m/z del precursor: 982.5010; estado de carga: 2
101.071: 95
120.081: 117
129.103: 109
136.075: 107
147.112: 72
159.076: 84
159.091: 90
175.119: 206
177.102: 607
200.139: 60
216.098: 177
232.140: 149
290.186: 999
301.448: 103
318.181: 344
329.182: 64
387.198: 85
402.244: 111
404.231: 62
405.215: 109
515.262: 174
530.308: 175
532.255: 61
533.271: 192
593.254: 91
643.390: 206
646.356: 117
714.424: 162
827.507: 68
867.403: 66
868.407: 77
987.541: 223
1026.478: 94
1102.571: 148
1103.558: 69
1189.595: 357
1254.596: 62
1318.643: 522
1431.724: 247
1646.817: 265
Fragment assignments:
175.119: y1 +R
402.244: y3 +QV
530.308: y4 +Q
643.390: y5 +L
714.424: y6 +A
827.507: y7 +L
987.541: y8 +C[+57.0215]
1102.571: y9 +D
1189.595: y10 +S
1318.643: y11 +E
1431.724: y12 +I
1646.817: y14 +SQ
318.181: b2 +[+57.0215]-FL
405.215: b3 +S
533.271: b4 +Q
646.356: b5 +I
387.198: b3-H2O
515.262: b4-H2O
177.102: a1
290.186: a2
216.098: int. SQ
329.182: int. LSQ
101.071: imm. Q
120.081: imm. F
Candidate: [+57.0215]-FLSQIESDC[+57.0215]LALQQVR
How sure: moderate
Could also be: -
Precursor neutral mass: 1962.987 Da

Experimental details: The biological source of the sample is Equus caballus. Experimental condition: material: embryo (conceptus). Digested with trypsin. For these measurements the instrument was Q Exactive HF and fragmentation was done by HCD.